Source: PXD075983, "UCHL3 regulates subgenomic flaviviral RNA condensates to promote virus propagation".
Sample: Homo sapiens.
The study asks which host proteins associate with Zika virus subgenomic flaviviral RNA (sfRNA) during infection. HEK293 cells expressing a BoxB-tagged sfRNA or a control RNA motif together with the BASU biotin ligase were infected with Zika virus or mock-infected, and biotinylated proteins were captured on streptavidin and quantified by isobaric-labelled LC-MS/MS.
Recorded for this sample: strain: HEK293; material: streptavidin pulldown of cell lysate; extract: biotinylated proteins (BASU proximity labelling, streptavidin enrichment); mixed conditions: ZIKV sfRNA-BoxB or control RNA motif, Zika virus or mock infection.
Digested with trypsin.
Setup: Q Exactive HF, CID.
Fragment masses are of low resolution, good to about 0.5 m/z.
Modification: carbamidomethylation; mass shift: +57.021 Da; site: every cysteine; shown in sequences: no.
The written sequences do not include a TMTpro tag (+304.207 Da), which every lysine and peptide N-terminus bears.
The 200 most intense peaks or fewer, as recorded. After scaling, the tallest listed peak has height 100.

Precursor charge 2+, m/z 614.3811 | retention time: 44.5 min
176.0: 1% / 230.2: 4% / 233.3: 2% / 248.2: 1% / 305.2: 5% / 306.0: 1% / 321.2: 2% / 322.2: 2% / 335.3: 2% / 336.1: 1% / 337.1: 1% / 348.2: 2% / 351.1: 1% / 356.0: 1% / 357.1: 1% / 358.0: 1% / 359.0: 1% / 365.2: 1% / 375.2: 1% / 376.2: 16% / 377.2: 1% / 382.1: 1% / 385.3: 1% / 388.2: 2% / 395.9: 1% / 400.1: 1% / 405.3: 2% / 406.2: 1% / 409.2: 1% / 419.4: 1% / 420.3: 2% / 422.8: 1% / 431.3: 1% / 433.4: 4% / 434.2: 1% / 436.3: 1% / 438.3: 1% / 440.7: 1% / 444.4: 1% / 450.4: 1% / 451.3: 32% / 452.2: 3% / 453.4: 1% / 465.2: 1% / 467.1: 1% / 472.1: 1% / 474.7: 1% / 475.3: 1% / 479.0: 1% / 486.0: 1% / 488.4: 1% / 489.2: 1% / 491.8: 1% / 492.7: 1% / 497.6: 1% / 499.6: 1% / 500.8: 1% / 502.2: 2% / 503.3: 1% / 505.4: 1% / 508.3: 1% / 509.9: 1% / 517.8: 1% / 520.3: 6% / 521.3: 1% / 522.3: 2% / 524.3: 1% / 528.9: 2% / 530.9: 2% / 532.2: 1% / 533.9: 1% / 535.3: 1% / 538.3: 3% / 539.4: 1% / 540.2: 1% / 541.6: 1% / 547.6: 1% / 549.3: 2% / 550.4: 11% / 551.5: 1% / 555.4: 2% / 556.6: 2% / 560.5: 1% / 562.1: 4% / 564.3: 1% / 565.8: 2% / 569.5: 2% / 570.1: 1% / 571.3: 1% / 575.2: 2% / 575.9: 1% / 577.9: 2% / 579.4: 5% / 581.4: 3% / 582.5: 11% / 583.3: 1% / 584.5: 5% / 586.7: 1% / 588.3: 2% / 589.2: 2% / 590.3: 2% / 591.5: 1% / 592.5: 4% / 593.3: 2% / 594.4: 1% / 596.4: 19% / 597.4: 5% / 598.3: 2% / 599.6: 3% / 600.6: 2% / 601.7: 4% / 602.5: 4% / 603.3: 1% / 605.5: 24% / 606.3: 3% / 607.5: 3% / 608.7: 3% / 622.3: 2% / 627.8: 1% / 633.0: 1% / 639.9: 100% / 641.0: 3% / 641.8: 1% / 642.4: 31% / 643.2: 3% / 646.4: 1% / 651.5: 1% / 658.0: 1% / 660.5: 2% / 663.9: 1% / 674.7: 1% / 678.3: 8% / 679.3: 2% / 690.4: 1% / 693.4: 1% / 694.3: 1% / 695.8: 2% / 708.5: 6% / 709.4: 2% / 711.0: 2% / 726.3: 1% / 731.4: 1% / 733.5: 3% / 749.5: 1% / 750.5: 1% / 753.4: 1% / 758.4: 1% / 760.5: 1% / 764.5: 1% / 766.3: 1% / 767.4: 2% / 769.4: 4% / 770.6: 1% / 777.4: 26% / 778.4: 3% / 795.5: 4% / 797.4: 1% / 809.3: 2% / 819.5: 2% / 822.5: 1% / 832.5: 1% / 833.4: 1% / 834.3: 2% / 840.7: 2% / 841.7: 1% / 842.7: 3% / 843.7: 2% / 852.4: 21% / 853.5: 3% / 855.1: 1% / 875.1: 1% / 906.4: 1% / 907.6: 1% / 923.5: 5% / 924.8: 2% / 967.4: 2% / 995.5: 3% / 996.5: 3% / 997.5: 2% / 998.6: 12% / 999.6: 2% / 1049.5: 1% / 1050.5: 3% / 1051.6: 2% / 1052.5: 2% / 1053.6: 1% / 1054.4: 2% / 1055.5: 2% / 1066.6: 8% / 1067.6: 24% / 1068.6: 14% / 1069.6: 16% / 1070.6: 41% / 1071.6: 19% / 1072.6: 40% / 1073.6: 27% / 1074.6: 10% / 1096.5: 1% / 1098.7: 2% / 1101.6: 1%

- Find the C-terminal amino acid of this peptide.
  It is lysine (K).

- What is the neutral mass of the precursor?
  Subtract 1.00728 from the m/z and multiply the result by 2: 1226.748 Da.

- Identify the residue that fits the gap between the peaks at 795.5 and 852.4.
  The spacing of 56.9 matches glycine (G), whose residue mass is 57.0.

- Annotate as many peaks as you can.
  - 451.3: y1+
- 550.4: y2+
- 708.5: y4+
- 795.5: y5+
- 852.4: y6+
- 376.2: b1+
- 520.3: b3+
- 678.3: b5+
- 777.4: b6+
- 405.3: a2+
- 605.5: parent-H2O++
- 377.2: b1+ iso1
- 452.2: y1+ iso1
- 521.3: b3+ iso1
- 551.5: y2+ iso1
- 679.3: b5+ iso1
- 709.4: y4+ iso1
- 853.5: y6+ iso1

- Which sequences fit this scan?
  AGSSAVK, 99%